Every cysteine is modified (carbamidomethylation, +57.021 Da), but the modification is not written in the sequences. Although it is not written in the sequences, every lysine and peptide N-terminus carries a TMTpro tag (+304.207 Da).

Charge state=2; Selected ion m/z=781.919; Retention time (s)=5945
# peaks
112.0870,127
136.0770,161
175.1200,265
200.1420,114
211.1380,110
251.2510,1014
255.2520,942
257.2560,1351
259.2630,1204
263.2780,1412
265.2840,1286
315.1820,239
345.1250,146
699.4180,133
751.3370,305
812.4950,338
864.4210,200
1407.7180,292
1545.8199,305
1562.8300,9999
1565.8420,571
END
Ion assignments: parent+ (1562.8300); y7+ (812.4950); b4+ (751.3370); y1+ (175.1200); b5+ (864.4210); y6+ (699.4180); immonium R-NH3 (112.0870)
Best match: DSEDLPLNISR
Certainty: 40%
Competing matches: DSEDIPLNLSR (confidence 40%); none of these (confidence 20%)
Neutral mass: 1561.823 Da

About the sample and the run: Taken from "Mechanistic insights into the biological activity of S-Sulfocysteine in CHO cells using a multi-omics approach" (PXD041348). Source species: Cricetulus griseus. The sample: run type: fraction series; strain: CHO-K1 GS; material: cells; extract: tryptic peptides, high pH reversed-phase fraction; fraction: fraction 1. Digestion enzyme: trypsin. Tandem mass spectra were obtained on timsTOF Pro.